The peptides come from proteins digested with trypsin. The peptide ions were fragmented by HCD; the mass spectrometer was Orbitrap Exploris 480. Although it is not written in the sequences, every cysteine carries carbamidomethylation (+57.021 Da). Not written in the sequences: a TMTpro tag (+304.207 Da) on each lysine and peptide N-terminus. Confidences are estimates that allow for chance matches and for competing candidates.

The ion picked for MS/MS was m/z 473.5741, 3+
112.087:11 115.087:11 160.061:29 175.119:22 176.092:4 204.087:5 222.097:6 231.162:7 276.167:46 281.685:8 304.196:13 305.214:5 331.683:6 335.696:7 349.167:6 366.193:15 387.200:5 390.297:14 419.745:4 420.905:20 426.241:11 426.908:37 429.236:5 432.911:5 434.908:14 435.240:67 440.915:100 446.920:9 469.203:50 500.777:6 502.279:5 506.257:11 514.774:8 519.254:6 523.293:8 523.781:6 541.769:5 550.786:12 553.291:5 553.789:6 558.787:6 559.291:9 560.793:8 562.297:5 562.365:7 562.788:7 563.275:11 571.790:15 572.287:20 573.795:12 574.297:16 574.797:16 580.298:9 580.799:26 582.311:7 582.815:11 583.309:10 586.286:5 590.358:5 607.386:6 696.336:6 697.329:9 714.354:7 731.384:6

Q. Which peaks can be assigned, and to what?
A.
175.119 → y1 +R
276.167 → y2 +T
506.257 → y4 +TE
331.683 → y5++ +R
231.162 → b1++ +R
590.358 → b2 +E
387.200 → y3-H2O
731.384 → y6-H3PO4
366.193 → y6-H3PO4++
523.293 → b6-H3PO4++
563.275 → b6-H2O++
562.365 → a2
440.915 → p-H3PO4+++
112.087 → imm R-NH3
305.214 → tag ion

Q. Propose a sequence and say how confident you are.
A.
1. RES[+79.9663]RTETR (highly likely, 95%)

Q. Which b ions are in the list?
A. b1 and b2.

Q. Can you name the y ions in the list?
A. y1, y2, y4 and y5.

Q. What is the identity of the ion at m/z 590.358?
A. m/z 590.358 is due to b2, that is, the first 2 residues (RE), charge 1+.